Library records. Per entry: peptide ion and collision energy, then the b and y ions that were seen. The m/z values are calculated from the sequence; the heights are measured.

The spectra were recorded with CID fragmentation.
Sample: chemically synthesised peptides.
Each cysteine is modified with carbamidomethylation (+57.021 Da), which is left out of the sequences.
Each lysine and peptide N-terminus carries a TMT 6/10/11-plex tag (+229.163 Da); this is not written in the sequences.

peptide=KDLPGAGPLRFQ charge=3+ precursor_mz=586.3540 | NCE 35
(294.1448, 3) (y2),
(351.7312, 100) (b2^2),
(394.7243, 2) (y7^2),
(408.2732, 29) (b3^2),
(456.7996, 2) (b4^2),
(471.7614, 3) (y9^2),
(485.3103, 8) (b5^2),
(520.8289, 5) (b6^2),
(528.3035, 5) (y10^2),
(549.3396, 13) (b7^2),
(597.8660, 2) (b8^2),
(654.4080, 4) (b9^2),
(660.3828, 4) (y5),
(702.4550, 5) (b2),
(717.4042, 6) (y6),
(732.4586, 2) (b10^2),
(788.4413, 3) (y7),
(805.9928, 1) (b11^2),
(815.5391, 5) (b3),
(845.4628, 5) (y8),
(942.5156, 22) (y9),
(1055.5996, 14) (y10)

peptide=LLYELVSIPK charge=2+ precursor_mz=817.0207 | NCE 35
(343.2543, 9) (b1),
(376.2757, 8) (y1),
(456.3383, 12) (b2),
(473.3285, 100) (y2),
(586.4125, 9) (y3),
(619.4017, 11) (b3),
(673.4446, 30) (y4),
(748.4443, 26) (b4),
(772.5130, 18) (y5),
(861.5283, 32) (b5),
(885.5970, 13) (y6),
(960.5967, 44) (b6),
(1014.6396, 10) (y7),
(1047.6288, 22) (b7),
(1160.7128, 6) (b8),
(1177.7030, 12) (y8),
(1290.7871, 8) (y9)

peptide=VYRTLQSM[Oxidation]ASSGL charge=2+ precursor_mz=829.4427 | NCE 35
(648.4031, 67) (b3),
(691.8686, 100) (b10^2),
(735.3846, 100) (b11^2),
(763.8954, 100) (b12^2),
(990.5934, 67) (b6)

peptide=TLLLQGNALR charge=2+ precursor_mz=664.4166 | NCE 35
(265.6559, 1) (y5^2),
(288.2030, 3) (y2),
(329.6852, 2) (y6^2),
(331.2179, 41) (b1),
(359.2401, 5) (y3),
(444.3019, 54) (b2),
(473.2831, 5) (y4),
(499.3113, 1) (y9^2),
(530.3045, 39) (y5),
(557.3860, 100) (b3),
(658.3631, 26) (y6),
(670.4701, 26) (b4),
(771.4471, 64) (y7),
(798.5287, 42) (b5),
(855.5501, 18) (b6),
(884.5312, 57) (y8),
(969.5930, 21) (b7),
(997.6153, 54) (y9),
(1040.6301, 35) (b8),
(1153.7142, 37) (b9)

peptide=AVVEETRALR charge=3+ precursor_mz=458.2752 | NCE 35
(175.1190, 7) (y1),
(258.1743, 2) (y4^2),
(288.2030, 2) (y2),
(301.2073, 4) (b1),
(308.6981, 100) (y5^2),
(359.2401, 9) (y3),
(373.2194, 24) (y6^2),
(400.2757, 12) (b2),
(487.2749, 1) (y8^2),
(499.3441, 13) (b3),
(507.7927, 4) (b7^2),
(536.8091, 4) (y9^2),
(543.3113, 5) (b8^2),
(599.8533, 15) (b9^2),
(628.3867, 19) (b4),
(757.4293, 26) (b5),
(858.4770, 1) (b6)

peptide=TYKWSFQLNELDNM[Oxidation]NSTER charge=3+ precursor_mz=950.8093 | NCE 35
(519.3129, 6) (b4^2),
(562.8289, 18) (b5^2),
(606.2842, 6) (y5),
(636.3631, 18) (b6^2),
(700.3923, 82) (b7^2),
(756.9344, 53) (b8^2),
(813.9559, 29) (b9^2),
(851.5391, 6) (b3),
(867.3625, 35) (y7),
(878.4772, 76) (b10^2),
(935.0192, 12) (b11^2),
(982.3895, 18) (y8),
(992.5327, 100) (b12^2),
(1049.5541, 18) (b13^2),
(1095.4735, 12) (y9),
(1224.5161, 12) (y10),
(1274.1332, 12) (b17^2),
(1338.5591, 29) (y11)

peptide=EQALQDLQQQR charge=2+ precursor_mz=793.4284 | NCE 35
(303.1775, 1) (y2),
(359.2128, 12) (b1),
(431.2361, 3) (y3),
(458.2358, 1) (y7^2),
(487.2714, 14) (b2),
(558.3085, 18) (b3),
(559.2947, 9) (y4),
(671.3926, 18) (b4),
(672.3787, 100) (y5),
(787.4057, 5) (y6),
(799.4511, 8) (b5),
(914.4781, 81) (b6),
(915.4643, 48) (y7),
(1027.5621, 11) (b7),
(1028.5483, 17) (y8),
(1099.5854, 11) (y9),
(1155.6207, 11) (b8),
(1227.6440, 10) (y10),
(1283.6793, 5) (b9),
(1411.7379, 5) (b10)

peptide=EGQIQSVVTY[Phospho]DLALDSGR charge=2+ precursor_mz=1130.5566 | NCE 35
(319.1725, 18) (y3),
(359.2128, 11) (b1),
(416.2343, 11) (b2),
(434.1994, 10) (y4),
(544.2928, 41) (b3),
(545.2343, 7) (y9^2),
(547.2834, 17) (y5),
(618.3206, 19) (y6),
(645.2923, 5) (y11^2),
(657.3769, 41) (b4),
(731.4046, 100) (y7),
(738.3425, 3) (y13^2),
(785.4355, 54) (b5),
(802.3718, 2) (y14^2),
(846.4316, 15) (y8),
(858.9138, 5) (y15^2),
(872.4675, 42) (b6),
(922.9431, 7) (y16^2),
(951.4539, 9) (y17^2),
(971.5359, 69) (b7),
(1070.6044, 63) (b8),
(1089.4612, 43) (y9),
(1171.6520, 16) (b9),
(1190.5089, 34) (y10),
(1289.5773, 60) (y11),
(1388.6458, 23) (y12),
(1414.6816, 8) (b10),
(1475.6777, 34) (y13),
(1529.7086, 67) (b11),
(1603.7363, 3) (y14),
(1642.7927, 17) (b12),
(1713.8298, 18) (b13),
(1716.8204, 11) (y15),
(1826.9138, 16) (b14),
(1844.8790, 7) (y16),
(1901.9004, 12) (y17),
(1941.9408, 50) (b15)

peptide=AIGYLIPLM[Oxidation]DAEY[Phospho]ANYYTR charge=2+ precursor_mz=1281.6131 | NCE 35
(414.2914, 6) (b2),
(439.2299, 2) (y3),
(471.3128, 11) (b3),
(602.2933, 2) (y4),
(615.7450, 1) (y9^2),
(634.3762, 30) (b4),
(716.3362, 4) (y5),
(746.7762, 3) (y11^2),
(747.4603, 56) (b5),
(787.3734, 4) (y6),
(851.8445, 1) (y13^2),
(860.5443, 100) (b6),
(957.5970, 2) (b7),
(1030.4030, 8) (y7),
(1046.4603, 3) (y16^2),
(1070.6812, 16) (b8),
(1074.9711, 2) (y17^2),
(1131.5131, 2) (y18^2),
(1159.4456, 5) (y8),
(1217.7166, 15) (b9),
(1230.4827, 43) (y9),
(1332.7435, 16) (b10),
(1345.5096, 7) (y10),
(1403.7806, 4) (b11),
(1492.5450, 6) (y11),
(1532.8232, 5) (b12),
(1605.6292, 8) (y12),
(1702.6819, 64) (y13),
(1775.8528, 2) (b13),
(1815.7659, 7) (y14),
(1846.8900, 2) (b14),
(1928.8500, 5) (y15),
(1960.9329, 1) (b15)

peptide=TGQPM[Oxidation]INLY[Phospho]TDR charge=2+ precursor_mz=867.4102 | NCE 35
(290.1459, 3) (y2),
(331.2179, 16) (b1),
(388.2393, 16) (b2),
(391.1936, 4) (y3),
(487.7208, 4) (y7^2),
(516.2979, 100) (b3),
(561.2385, 1) (y8^2),
(609.7649, 3) (y9^2),
(613.3507, 4) (b4),
(634.2232, 12) (y4),
(673.7941, 3) (y10^2),
(702.3049, 12) (y11^2),
(747.3073, 16) (y5),
(760.3861, 18) (b5),
(861.3502, 6) (y6),
(873.4702, 4) (b6),
(974.4343, 15) (y7),
(987.5131, 10) (b7),
(1100.5972, 15) (b8),
(1121.4697, 7) (y8),
(1218.5225, 65) (y9),
(1343.6268, 10) (b9),
(1403.6025, 13) (y11),
(1444.6744, 2) (b10),
(1559.7014, 35) (b11)

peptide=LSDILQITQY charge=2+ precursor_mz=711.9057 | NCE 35
(310.1397, 13) (y2),
(343.2543, 7) (b1),
(411.1874, 35) (y3),
(524.2715, 14) (y4),
(545.3132, 2) (b3),
(652.3301, 16) (y5),
(658.3973, 21) (b4),
(765.4141, 7) (y6),
(771.4814, 35) (b5),
(899.5400, 66) (b6),
(1012.6240, 100) (b7),
(1113.6716, 34) (b8)

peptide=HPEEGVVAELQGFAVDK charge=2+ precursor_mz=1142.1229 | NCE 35
(367.2291, 53) (b1),
(376.2757, 72) (y1),
(464.2819, 2) (b2),
(491.3027, 28) (y2),
(524.7849, 3) (b8^2),
(589.3062, 4) (b9^2),
(590.3711, 17) (y3),
(593.3245, 19) (b3),
(618.3453, 8) (y9^2),
(645.8482, 2) (b10^2),
(653.8638, 4) (y10^2),
(661.4082, 31) (y4),
(709.8775, 2) (b11^2),
(722.3671, 32) (b4),
(738.3882, 4) (b12^2),
(779.3885, 18) (b5),
(781.4430, 5) (y13^2),
(808.4766, 18) (y5),
(847.4410, 2) (b14^2),
(865.4981, 66) (y6),
(878.4570, 47) (b6),
(910.4856, 1) (y15^2),
(954.4886, 3) (b16^2),
(959.0120, 25) (y16^2),
(977.5254, 54) (b7),
(993.5566, 35) (y7),
(1048.5625, 34) (b8),
(1106.6407, 64) (y8),
(1177.6051, 42) (b9),
(1235.6833, 35) (y9),
(1290.6891, 35) (b10),
(1306.7205, 63) (y10),
(1405.7888, 51) (y11),
(1418.7477, 31) (b11),
(1475.7692, 8) (b12),
(1504.8573, 8) (y12),
(1561.8788, 41) (y13),
(1622.8376, 13) (b13),
(1690.9213, 16) (y14),
(1693.8748, 14) (b14),
(1792.9431, 16) (b15),
(1819.9639, 3) (y15),
(1907.9701, 62) (b16),
(1917.0167, 100) (y16)

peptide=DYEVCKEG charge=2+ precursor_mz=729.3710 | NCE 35
(345.1971, 34) (b1),
(508.2605, 13) (b2),
(562.3398, 15) (y3),
(627.3337, 41) (b6^2),
(637.3031, 61) (b3),
(691.8550, 100) (b7^2),
(722.3704, 17) (y4),
(736.3715, 14) (b4),
(821.4388, 44) (y5),
(896.4022, 11) (b5),
(950.4814, 21) (y6),
(1113.5448, 41) (y7)

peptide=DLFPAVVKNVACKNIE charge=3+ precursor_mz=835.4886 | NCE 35
(345.1971, 24) (b1),
(458.2812, 29) (b2),
(605.3496, 50) (b3),
(664.9208, 23) (b8^2),
(702.4024, 4) (b4),
(721.9422, 25) (b9^2),
(732.4453, 6) (y4),
(767.4448, 16) (y9^2),
(771.4764, 34) (b10^2),
(773.4395, 13) (b5),
(806.9950, 24) (b11^2),
(816.9790, 18) (y10^2),
(866.5132, 7) (y11^2),
(872.5079, 14) (b6),
(887.0103, 4) (b12^2),
(892.4760, 16) (y5),
(902.0318, 5) (y12^2),
(950.5582, 100) (y13^2),
(963.5131, 34) (y6),
(971.5764, 7) (b7),
(1024.0924, 32) (y14^2),
(1062.5815, 10) (y7),
(1065.6393, 2) (b13^2),
(1080.6344, 30) (y15^2),
(1122.6608, 2) (b14^2),
(1176.6244, 29) (y8),
(1328.8342, 2) (b8),
(1533.8823, 3) (y9),
(1632.9507, 1) (y10)